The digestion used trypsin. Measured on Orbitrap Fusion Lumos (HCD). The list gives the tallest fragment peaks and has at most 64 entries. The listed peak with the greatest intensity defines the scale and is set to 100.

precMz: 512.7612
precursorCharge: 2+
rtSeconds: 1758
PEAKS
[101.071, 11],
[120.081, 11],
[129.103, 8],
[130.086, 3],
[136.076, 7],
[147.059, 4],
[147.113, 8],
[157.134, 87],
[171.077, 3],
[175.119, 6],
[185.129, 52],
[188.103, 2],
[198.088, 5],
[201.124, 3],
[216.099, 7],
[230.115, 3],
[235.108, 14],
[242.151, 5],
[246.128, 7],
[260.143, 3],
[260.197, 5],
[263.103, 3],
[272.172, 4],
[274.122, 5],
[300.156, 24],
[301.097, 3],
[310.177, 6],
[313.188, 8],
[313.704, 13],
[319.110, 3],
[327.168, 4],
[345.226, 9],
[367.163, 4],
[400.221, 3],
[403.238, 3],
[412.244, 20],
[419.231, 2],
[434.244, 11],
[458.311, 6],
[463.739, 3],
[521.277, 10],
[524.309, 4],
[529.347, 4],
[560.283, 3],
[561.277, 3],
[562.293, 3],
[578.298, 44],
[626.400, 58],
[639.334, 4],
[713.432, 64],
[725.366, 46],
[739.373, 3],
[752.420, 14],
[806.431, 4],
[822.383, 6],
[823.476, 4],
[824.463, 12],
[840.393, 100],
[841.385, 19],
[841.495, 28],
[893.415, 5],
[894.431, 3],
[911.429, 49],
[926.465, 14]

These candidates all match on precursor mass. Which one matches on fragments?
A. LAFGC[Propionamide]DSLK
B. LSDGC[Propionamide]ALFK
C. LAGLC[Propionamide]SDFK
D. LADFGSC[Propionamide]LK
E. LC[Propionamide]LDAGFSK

Select D (LADFGSC[Propionamide]LK). How many b and y ions match? 5 for A, 3 for B, 5 for C, 10 for D and 2 for E.

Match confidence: 0.90
Ion assignments:
120.081,imm F
129.103,y1-H2O+
130.086,y1-NH3+
147.113,y1+
157.134,a2+
185.129,b2+
235.108,int(DF-CO)
260.197,y2+
263.103,int(DF)
300.156,b3+
301.097,int(GSC[Propionamide]-H2O)
319.110,int(GSC[Propionamide])
434.244,y3+
521.277,y4+
560.283,y5-H2O+
561.277,y5-NH3+
578.298,y5+
725.366,y6+
822.383,y7-H2O+
840.393,y7+
893.415,y8-H2O+
911.429,y8+